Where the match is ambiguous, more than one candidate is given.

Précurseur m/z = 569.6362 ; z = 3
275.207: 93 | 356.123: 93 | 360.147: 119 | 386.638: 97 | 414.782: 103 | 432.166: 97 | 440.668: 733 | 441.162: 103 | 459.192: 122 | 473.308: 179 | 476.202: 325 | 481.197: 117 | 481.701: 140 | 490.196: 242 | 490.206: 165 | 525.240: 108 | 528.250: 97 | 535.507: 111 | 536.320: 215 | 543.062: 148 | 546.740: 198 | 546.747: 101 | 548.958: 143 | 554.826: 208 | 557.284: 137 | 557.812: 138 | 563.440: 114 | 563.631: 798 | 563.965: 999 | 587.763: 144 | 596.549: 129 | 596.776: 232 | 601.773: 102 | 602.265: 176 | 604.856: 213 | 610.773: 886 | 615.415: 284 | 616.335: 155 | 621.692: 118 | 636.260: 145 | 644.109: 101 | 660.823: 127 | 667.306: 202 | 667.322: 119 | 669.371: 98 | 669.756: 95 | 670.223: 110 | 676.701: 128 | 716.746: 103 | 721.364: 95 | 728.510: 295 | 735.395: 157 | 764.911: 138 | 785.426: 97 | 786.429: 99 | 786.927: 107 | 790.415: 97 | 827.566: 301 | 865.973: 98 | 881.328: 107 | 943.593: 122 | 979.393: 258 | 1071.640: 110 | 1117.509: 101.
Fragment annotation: y2 275.207 | b7++ 440.668 | b8-H2O++ 481.197 | b8-H2O++ iso1 481.701 | b8++ 490.196 | y9++ 536.320 | b9++ 546.740 | precursor-H2O+++ 563.631 | precursor-NH3+++ 563.965 | b10-H2O++ 601.773 | b10-NH3++ 602.265 | y10++ 604.856 | b10++ 610.773 | y5 615.415 | b5 636.260 | b11++ 667.322 | y11++ 669.371 | y6 728.510 | y13++ 785.426 | y7 827.566 | b8 979.393 | y9 1071.640
Interpretation: HTMEHEDVIQIVKK (almost certain, 99%)
Precursor mass error: +2.7 ppm; Bond coverage: 10 of 13; Protein: Developmentally-regulated GTP-binding protein 2 (Drg2, Q9QXB9); Protein positions: 351-364; Protein's organism: Mus musculus; Order taken from the database: T2-M3, E6-D7

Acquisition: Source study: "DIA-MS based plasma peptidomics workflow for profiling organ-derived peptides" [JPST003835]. Organism: Mus musculus. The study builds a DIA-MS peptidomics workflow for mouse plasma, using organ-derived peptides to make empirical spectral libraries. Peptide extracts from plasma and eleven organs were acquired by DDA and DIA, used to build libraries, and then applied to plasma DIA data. Recorded for this sample: material: liver; extract: endogenous peptide extract. These are peptides measured without any protease digest. Which instrument? timsTOF HT.